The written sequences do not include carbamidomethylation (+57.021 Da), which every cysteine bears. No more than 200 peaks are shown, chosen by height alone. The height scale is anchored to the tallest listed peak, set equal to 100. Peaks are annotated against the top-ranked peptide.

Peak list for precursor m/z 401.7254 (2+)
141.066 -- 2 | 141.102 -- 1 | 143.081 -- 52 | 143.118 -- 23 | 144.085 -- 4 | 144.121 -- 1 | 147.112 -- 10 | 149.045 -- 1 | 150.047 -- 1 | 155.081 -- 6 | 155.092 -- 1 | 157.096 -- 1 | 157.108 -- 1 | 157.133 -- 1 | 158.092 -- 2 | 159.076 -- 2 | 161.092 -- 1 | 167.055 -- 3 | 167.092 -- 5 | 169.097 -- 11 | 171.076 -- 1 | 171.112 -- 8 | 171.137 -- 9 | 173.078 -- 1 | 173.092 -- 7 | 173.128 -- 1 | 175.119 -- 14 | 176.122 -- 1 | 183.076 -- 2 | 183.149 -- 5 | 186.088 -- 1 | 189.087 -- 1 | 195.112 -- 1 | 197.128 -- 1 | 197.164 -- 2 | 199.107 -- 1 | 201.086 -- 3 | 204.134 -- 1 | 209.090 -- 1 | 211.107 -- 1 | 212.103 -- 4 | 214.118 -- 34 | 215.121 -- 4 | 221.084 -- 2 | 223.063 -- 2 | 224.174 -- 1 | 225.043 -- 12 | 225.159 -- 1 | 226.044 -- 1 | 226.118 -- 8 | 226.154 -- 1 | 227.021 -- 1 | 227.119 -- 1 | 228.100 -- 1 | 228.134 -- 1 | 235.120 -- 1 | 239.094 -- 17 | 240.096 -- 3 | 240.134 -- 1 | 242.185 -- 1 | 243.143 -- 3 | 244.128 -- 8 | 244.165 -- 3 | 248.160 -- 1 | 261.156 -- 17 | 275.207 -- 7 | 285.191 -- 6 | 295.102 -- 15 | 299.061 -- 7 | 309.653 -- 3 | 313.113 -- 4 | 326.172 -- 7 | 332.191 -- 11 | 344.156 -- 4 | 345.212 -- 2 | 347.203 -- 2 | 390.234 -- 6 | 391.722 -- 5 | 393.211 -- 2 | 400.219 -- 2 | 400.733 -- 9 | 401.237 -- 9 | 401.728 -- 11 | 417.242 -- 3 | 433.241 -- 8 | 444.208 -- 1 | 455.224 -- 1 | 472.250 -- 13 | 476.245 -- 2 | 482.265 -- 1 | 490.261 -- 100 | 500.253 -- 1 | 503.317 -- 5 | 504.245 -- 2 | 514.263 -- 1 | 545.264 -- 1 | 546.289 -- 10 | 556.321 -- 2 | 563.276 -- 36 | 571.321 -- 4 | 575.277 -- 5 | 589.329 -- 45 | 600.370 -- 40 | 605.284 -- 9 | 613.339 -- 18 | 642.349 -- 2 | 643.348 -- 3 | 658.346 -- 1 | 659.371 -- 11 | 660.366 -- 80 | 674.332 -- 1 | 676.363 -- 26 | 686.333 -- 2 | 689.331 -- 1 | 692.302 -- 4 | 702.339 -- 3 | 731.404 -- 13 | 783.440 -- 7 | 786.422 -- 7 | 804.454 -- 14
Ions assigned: 147.112 y1 +K; 261.156 y2 +N; 332.191 y3 +A; 433.241 y4 +T; 490.261 y5 +G; 589.329 y6 +V; 660.366 y7 +A; 731.404 y8 +A; 143.081 b2 +AA; 214.118 b3 +A; 243.143 y2-H2O; 244.128 y2-NH3; 472.250 y5-H2O; 571.321 y6-H2O; 393.211 precursor-NH3^2+; 141.066 internal-GT-H2O; 143.118 internal-AV-CO; 155.081 internal-TA-H2O; 157.096 internal-VG; 158.092 internal-AN-CO; 159.076 internal-GT; 171.112 internal-AV; 173.092 internal-TA; 186.088 internal-AN; 228.134 internal-AVG; 344.156 internal-GTAN; 144.085 b2 isotope; 144.121 internal-AV-CO isotope; 215.121 b3 isotope
Interpretation: AAAVGTANK 99%
PTMs: none | Elemental formula: C33H59N11O12 | Calculated mass: 801.4345 Da | Intensity explained: 51% | Bonds covered: 8 of 8 | Species: Homo sapiens | Stretches of unproven order: none

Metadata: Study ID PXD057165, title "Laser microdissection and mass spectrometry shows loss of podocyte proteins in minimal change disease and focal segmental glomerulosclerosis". Species of origin: Homo sapiens. Enzymatic digestion was performed using trypsin. Mass spectrometer: Q Exactive.